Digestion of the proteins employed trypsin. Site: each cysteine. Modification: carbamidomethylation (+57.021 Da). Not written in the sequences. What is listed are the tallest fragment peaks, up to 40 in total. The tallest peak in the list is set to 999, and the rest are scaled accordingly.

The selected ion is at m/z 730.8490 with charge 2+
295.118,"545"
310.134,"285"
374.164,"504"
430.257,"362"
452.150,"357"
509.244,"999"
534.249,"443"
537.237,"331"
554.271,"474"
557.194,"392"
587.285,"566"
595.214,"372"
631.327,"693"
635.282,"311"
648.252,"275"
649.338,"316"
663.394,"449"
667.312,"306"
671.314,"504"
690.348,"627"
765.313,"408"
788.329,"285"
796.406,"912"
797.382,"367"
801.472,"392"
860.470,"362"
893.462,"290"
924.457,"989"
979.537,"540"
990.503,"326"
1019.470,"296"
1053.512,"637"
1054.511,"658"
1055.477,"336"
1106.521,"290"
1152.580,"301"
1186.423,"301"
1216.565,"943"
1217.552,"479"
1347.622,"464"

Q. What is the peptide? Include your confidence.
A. IMYEQFQNM[Oxidation]LK (confidence 99%)

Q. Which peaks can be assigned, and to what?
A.
- 509.244: a(4)
- 537.237: b(4)
- 649.338: y(5)
- 796.406: y(6)
- 860.470: y(7)-CH4SO
- 924.457: y(7)
- 1053.512: y(8)
- 1054.511: y(8) M+1
- 1152.580: y(9)-CH4SO
- 1216.565: y(9)
- 1347.622: y(10)

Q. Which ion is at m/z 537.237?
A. That's b(4) at m/z 537.237, in other words the first 4 residues (IMYE), charge 1+.

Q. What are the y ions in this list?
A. y5, y6, y7, y8, y9 and y10.